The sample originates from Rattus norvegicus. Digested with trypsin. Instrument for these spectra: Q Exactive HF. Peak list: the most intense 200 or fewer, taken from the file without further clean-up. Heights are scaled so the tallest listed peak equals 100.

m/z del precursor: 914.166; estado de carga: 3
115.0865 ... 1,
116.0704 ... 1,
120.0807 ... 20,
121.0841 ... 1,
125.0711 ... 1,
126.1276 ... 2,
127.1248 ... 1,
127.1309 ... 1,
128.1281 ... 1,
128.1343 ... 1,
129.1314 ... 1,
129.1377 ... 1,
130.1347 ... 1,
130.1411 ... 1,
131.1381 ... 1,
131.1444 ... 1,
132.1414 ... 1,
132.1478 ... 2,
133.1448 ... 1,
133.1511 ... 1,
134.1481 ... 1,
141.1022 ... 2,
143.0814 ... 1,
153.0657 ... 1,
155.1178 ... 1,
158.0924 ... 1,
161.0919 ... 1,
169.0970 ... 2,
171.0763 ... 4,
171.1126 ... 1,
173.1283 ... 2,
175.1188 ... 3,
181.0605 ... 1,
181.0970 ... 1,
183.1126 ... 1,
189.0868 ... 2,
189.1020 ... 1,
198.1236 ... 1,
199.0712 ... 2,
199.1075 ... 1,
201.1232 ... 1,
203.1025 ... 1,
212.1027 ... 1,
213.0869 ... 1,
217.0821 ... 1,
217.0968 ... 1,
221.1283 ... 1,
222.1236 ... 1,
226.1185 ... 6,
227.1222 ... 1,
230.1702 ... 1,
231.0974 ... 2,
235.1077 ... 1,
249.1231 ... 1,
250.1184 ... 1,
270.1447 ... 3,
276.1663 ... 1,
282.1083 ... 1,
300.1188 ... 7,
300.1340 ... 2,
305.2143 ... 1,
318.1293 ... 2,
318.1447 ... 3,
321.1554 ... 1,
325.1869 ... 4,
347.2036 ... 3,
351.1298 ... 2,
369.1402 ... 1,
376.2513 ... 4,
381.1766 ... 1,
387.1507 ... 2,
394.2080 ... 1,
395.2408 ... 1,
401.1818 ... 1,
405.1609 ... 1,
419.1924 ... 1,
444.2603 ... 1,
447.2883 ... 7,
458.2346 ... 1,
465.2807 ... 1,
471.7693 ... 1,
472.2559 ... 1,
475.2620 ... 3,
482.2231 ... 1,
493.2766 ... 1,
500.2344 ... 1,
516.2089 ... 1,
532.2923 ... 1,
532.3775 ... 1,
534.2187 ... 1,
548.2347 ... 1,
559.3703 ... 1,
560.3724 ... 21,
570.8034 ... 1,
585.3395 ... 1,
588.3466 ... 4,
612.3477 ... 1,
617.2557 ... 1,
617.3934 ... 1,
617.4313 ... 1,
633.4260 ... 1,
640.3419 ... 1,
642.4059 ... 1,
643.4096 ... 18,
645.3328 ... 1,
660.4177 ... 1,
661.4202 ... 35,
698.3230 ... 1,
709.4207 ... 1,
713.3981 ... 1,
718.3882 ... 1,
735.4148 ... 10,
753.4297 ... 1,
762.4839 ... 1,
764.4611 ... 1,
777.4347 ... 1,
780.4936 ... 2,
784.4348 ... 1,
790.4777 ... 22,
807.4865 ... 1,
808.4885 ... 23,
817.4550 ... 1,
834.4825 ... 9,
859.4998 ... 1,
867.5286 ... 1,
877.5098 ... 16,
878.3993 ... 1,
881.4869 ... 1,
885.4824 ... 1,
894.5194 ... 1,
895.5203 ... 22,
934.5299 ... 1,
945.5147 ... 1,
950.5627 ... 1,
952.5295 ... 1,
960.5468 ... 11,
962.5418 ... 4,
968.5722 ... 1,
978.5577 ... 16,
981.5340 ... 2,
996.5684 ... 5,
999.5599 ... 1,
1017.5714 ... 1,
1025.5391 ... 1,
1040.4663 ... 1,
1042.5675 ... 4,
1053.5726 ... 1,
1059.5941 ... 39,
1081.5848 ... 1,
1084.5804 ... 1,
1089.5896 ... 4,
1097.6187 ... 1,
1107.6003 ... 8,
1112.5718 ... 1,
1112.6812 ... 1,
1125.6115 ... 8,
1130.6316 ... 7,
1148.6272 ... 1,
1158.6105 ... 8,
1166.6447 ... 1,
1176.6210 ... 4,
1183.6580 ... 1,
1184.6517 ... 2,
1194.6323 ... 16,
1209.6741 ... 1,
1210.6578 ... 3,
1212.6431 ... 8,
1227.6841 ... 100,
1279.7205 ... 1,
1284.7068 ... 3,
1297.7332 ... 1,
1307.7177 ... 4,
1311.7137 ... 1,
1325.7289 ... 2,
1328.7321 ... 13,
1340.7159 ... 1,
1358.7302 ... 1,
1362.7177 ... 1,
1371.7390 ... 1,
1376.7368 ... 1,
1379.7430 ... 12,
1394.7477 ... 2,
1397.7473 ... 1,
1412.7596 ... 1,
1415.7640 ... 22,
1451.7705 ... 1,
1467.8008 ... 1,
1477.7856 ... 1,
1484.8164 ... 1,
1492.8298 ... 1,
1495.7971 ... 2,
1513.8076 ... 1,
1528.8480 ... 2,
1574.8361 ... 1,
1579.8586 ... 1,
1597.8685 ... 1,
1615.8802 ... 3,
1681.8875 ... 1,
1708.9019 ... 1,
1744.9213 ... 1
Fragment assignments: 120.0807 imm(F), 121.0841 imm(F) 13C, 126.1276 reporter, 127.1248 reporter, 127.1309 reporter, 128.1281 reporter, 128.1343 reporter, 129.1314 reporter, 129.1377 reporter, 130.1347 reporter, 130.1411 reporter, 131.1381 reporter, 131.1444 reporter, 132.1414 reporter, 132.1478 reporter, 133.1448 reporter, 133.1511 reporter, 134.1481 reporter, 141.1022 internal PA-CO, 158.0924 y1-NH3, 161.0919 internal ST-CO, 169.0970 internal PA, 171.0763 internal ST-H2O, 171.1126 internal TP-CO, 173.1283 internal SL-CO, 175.1188 y1, 181.0970 internal TP-H2O, 183.1126 internal SL-H2O, 189.0868 internal ST, 198.1236 internal PQ-CO, 199.0712 internal ES-H2O, 199.1075 internal TP, 201.1232 internal SL, 203.1025 internal TE-CO, 213.0869 internal TE-H2O, 217.0821 internal ES, 217.0968 internal FS-H2O, 221.1283 internal TF-CO, 226.1185 internal PQ, 227.1222 internal PQ 13C, 231.0974 internal TE, 235.1077 internal FS, 249.1231 internal TF, 270.1447 internal TPA, 276.1663 y2, 300.1188 internal STE-H2O, 305.2143 tag ion, 318.1293 internal STE, 325.1869 internal PQV, 347.2036 y3, 376.2513 b1, 394.2080 internal PAPQ, 405.1609 internal STES, 447.2883 b2, 458.2346 y4-NH3, 472.2559 internal PQVF, 475.2620 y4, 493.2766 internal PAPQV, 532.3775 a3, 560.3724 b3, 585.3395 internal PQVFL, 588.3466 y5, 633.4260 a4, 640.3419 internal PAPQVF, 643.4096 b4-H2O, 661.4202 b4, 713.3981 internal PQVFLQ, 718.3882 y6-NH3, 735.4148 y6, 780.4936 a5, 790.4777 b5-H2O, 808.4885 b5, 817.4550 y7-NH3, 834.4825 y7, 867.5286 a6, 877.5098 b6-H2O, 895.5203 b6, 945.5147 y8-NH3, 962.5418 y8, 968.5722 a7, 978.5577 b7-H2O, 996.5684 b7, 1042.5675 y9-NH3, 1059.5941 y9, 1097.6187 a8, 1107.6003 b8-H2O, 1125.6115 b8, 1130.6316 y10, 1184.6517 a9, 1194.6323 b9-H2O, 1209.6741 y11-H2O, 1210.6578 y11-NH3, 1212.6431 b9, 1227.6841 y11, 1297.7332 a10, 1307.7177 b10-H2O, 1311.7137 y12-NH3, 1325.7289 b10, 1328.7321 y12, 1394.7477 b11-H2O, 1397.7473 y13-H2O, 1412.7596 b11, 1415.7640 y13, 1495.7971 b12-H2O, 1513.8076 b12, 1528.8480 y14, 1597.8685 y15-H2O, 1615.8802 y15, 1681.8875 b14, 1744.9213 y16
Best match: [+304.2071]-AAITFSTESLSTPAPQVFLQATR, 99%
PTMs: a TMTpro tag on the N-terminus; Theoretical neutral mass: 2739.4768 Da; Backbone bonds with an ion: 22 of 22; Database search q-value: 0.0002; Precursor neutral mass: 2739.476 Da; Order not shown by the fragments: none